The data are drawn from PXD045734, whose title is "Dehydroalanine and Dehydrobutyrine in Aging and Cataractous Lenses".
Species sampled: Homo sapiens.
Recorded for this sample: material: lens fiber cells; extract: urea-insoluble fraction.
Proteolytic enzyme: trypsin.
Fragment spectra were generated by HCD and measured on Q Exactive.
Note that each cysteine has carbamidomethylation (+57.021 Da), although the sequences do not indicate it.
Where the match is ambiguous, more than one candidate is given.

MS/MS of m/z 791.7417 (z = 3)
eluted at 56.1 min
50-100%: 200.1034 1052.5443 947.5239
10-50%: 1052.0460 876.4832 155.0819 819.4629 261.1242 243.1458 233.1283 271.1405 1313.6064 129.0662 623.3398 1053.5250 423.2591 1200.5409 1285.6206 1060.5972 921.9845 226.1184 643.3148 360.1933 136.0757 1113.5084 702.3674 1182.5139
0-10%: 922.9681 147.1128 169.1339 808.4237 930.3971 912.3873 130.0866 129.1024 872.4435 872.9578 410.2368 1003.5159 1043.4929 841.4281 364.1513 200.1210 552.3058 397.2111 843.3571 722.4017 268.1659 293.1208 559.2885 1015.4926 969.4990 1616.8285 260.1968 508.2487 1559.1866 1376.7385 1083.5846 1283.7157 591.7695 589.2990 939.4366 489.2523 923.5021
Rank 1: AGAAPYVQAFDSLLAGPVAEYLK plus a sodium ion in place of a proton (+21.982 Da), site not determined
Chance of being right: 90%
Peak assignments:
129.0662: b2
129.1024: y1-H2O
130.0866: y1-NH3
136.0757: immonium Y
147.1128: y1
155.0819: internal GP
200.1034: b3
226.1184: internal AGP
233.1283: internal PY-CO
243.1458: a4
260.1968: y2
261.1242: internal PY
268.1659: internal PVA
271.1405: b4
360.1933: internal PYV
364.1513: internal AEY
397.2111: internal PVAE
410.2368: y7++
423.2591: y3
552.3058: y4
559.2885: internal PYVQA
623.3398: y5
722.4017: y6
808.4237: y15++
819.4629: y7
872.4435: y16++
876.4832: y8
921.9845: y17++
947.5239: y9
1003.5159: y18++
1052.0460: y19++
1052.5443: y19++ M+1
1060.5972: y10
1113.5084: b11
1182.5139: b12-H2O
1200.5409: b12
1285.6206: a13
1313.6064: b13